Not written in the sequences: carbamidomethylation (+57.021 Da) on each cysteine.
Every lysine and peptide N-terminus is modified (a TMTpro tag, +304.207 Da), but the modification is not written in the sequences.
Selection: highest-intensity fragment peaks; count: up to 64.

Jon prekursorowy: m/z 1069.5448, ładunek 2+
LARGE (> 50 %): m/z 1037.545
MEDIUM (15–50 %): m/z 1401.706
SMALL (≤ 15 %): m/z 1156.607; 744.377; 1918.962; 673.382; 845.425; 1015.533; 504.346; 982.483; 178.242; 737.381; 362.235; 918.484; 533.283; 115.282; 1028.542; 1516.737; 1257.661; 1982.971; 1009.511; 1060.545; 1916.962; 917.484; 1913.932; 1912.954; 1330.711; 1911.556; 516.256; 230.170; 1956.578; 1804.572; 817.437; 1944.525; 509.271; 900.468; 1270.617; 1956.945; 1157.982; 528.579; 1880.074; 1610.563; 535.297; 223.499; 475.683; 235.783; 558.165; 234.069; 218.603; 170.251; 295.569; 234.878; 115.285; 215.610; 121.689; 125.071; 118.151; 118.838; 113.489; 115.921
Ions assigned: {"y4": 533.283, "y6 +PN": 744.377, "y7 +T": 845.425, "y10 +PTI": 1156.607, "y11 +T": 1257.661, "y13 +GS": 1401.706, "y14 +D": 1516.737, "b1 +G": 362.235, "b2 +M(ox)": 509.271, "b4 +ID": 737.381, "b7 +GST": 982.483, "y4-17": 516.256, "b4-64": 673.382, "b6-64": 817.437, "b7-64": 918.484, "b8-64": 1015.533, "b11-64": 1330.711, "p-64^2+": 1037.545, "p-18^2+": 1060.545}
First choice: GM(ox)IDGSTPTITPNPNFR
P(correct): 99%
Next best: -
Molecular formula: C86[13C]7H149N23[15N]2O30S | Precursor mass error: -2.2 ppm | Share of listed intensity explained: 69% | Cleavages seen: 9 of 16 | Protein match: Midasin (MDN1, Q9NU22) | Location: 2271-2287

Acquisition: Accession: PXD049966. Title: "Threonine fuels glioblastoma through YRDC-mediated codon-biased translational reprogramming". The biological source of the sample is Homo sapiens. The study asks how threonine and the tRNA t6A-modifying enzyme YRDC support elevated translation in glioblastoma stem cells. Proteomes of patient-derived glioblastoma stem cells grown in control or threonine-altered medium were compared using multiplexed TMTpro labelling. Sample conditions: strain: GSC456; material: glioblastoma stem cells; health: glioblastoma; fraction: 04. Proteins were proteolysed with trypsin. Peptides were fragmented with HCD and the spectra were recorded on Orbitrap Fusion Lumos.